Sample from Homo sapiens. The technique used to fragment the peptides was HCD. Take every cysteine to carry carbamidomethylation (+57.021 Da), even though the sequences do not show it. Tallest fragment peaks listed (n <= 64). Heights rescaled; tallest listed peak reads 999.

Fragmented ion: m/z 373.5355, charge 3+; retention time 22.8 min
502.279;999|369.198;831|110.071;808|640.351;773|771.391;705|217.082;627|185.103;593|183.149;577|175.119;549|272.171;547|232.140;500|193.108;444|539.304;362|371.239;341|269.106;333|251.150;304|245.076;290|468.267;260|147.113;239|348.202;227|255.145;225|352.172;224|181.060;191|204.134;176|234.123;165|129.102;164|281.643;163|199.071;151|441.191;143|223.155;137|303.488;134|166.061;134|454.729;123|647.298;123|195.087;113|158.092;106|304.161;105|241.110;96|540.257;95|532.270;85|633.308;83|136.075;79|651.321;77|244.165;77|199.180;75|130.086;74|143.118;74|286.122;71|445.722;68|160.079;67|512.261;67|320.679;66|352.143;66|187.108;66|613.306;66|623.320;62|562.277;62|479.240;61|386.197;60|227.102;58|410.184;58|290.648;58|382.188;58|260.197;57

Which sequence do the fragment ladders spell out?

At charge 3+, a precursor m/z of 373.5355 gives a neutral mass of 1117.585 Da.

y ladder, read from the C-terminal end, beginning with water plus a proton (19.018):
y1 175.119: +156.101 = R
y2 232.140: +57.021 = G
y3 369.198: +137.058 = H
y4 468.267: +99.069 = V
y5 539.304: +71.037 = A
y6 640.351: +101.047 = T
y7 771.391: +131.040 = M
Whole peptide (MH+) minus the last y ion: 347.20 = a gap (residues unknown)

From the N-terminus, the b series, with one proton (1.007) as its origin:
b(n) 348.202: +347.195 = a gap (residues unknown)
b(n) 479.240: +131.038 = M
b(n) 651.321: +172.081 = a gap, perhaps A + T

Reading, N- to C-terminus: [347.195 Da]MTAVHGR (unresolved stretches are given as masses).

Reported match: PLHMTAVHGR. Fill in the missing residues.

347.195: PLH, 347.196 by calculation
The peptide's calculated mass is 1117.581 Da.

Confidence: almost certain
Ions assigned:
y1: 175.119
y2: 232.140
y3: 369.198
y3(2+): 185.103
y4: 468.267
y5: 539.304
y6: 640.351
y6(2+): 320.679
y7: 771.391
y7(2+): 386.197
y8(2+): 454.729
y8(3+): 303.488
b3: 348.202
b4: 479.240
b5(2+): 290.648
b6: 651.321
y1-NH3: 158.092
y3-NH3: 352.172
y6-NH3: 623.320
y8-H2O(2+): 445.722
b5-H2O: 562.277
b5-H2O(2+): 281.643
a2: 183.149
int. HG: 195.087
int. LH-CO: 223.155
int. HM-CO: 241.110
int. LH: 251.150
int. HM: 269.106
int. LHM: 382.188
int. HMTA: 441.191
Imm-H: 110.071